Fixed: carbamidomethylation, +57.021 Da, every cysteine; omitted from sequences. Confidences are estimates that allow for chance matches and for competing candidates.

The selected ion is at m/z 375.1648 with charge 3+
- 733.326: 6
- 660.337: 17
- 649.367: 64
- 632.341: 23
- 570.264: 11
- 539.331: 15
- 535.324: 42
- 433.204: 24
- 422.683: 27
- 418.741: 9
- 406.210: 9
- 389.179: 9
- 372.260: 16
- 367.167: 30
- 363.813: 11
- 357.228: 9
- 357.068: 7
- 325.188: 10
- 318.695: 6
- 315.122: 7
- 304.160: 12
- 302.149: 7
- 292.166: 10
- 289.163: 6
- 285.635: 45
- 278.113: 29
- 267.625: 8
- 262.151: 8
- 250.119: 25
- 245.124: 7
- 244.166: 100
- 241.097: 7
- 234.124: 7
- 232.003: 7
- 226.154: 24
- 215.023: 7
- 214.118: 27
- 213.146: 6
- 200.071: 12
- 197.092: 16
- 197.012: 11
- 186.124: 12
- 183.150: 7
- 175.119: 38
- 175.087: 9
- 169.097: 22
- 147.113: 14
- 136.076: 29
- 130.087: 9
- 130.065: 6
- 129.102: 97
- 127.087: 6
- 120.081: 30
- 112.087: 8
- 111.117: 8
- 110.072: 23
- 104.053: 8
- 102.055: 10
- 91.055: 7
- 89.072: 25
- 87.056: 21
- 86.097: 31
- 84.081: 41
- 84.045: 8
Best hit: NFEYHEER (very high)
PTMs: none | Formula: C49H66N14O17 | Theoretical neutral mass: 1122.4730 Da | Mass error: -0.4 ppm | Cleavages seen: 5 of 7 | Protein match: BCLAF1 and THRAP3 family member 3 (Bclaf3, A2AG58) | Residues: 22-29 | Stretches of unproven order: N1-E3
Matched peaks:
- 733.326: 6 <y5+>
- 660.337: 17 <n/a>
- 649.367: 64 <n/a>
- 632.341: 23 <n/a>
- 570.264: 11 <y4+>
- 539.331: 15 <n/a>
- 535.324: 42 <n/a>
- 433.204: 24 <y3+>
- 422.683: 27 <y6-H2O++>
- 418.741: 9 <n/a>
- 406.210: 9 <n/a>
- 389.179: 9 <n/a>
- 372.260: 16 <n/a>
- 367.167: 30 <y5++>
- 363.813: 11 <n/a>
- 357.228: 9 <n/a>
- 357.068: 7 <n/a>
- 325.188: 10 <n/a>
- 318.695: 6 <n/a>
- 315.122: 7 <n/a>
- 304.160: 12 <y2+>
- 302.149: 7 <n/a>
- 292.166: 10 <n/a>
- 289.163: 6 <n/a>
- 285.635: 45 <y4++>
- 278.113: 29 <n/a>
- 267.625: 8 <n/a>
- 262.151: 8 <n/a>
- 250.119: 25 <n/a>
- 245.124: 7 <n/a>
- 244.166: 100 <n/a>
- 241.097: 7 <n/a>
- 234.124: 7 <a2+>
- 232.003: 7 <n/a>
- 226.154: 24 <n/a>
- 215.023: 7 <n/a>
- 214.118: 27 <n/a>
- 213.146: 6 <n/a>
- 200.071: 12 <n/a>
- 197.092: 16 <n/a>
- 197.012: 11 <n/a>
- 186.124: 12 <n/a>
- 183.150: 7 <n/a>
- 175.119: 38 <y1+>
- 175.087: 9 <n/a>
- 169.097: 22 <n/a>
- 147.113: 14 <n/a>
- 136.076: 29 <imm Y>
- 130.087: 9 <n/a>
- 130.065: 6 <n/a>
- 129.102: 97 <n/a>
- 127.087: 6 <n/a>
- 120.081: 30 <imm F>
- 112.087: 8 <imm R-NH3>
- 111.117: 8 <n/a>
- 110.072: 23 <imm H>
- 104.053: 8 <n/a>
- 102.055: 10 <imm E>
- 91.055: 7 <n/a>
- 89.072: 25 <n/a>
- 87.056: 21 <a1+>
- 86.097: 31 <n/a>
- 84.081: 41 <n/a>
- 84.045: 8 <imm E-H2O>

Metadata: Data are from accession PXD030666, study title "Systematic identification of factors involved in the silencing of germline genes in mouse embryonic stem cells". This sample is of Mus musculus origin. Lysis in Tris/NaCl/Triton buffer with sonication; anti-USP7 immunoprecipitation on Protein A/G magnetic beads; SDS elution; trypsin digestion; nanoLC-MS/MS on EASY-nLC 1000 coupled to a Q Exactive Plus. Sample details: material: embryonic stem cells; genotype: Usp7 knockout; treatment: anti-USP7 immunoprecipitation; extract: USP7 immunoprecipitate. Digestion: trypsin. The experiment used Q Exactive Plus as its mass spectrometer.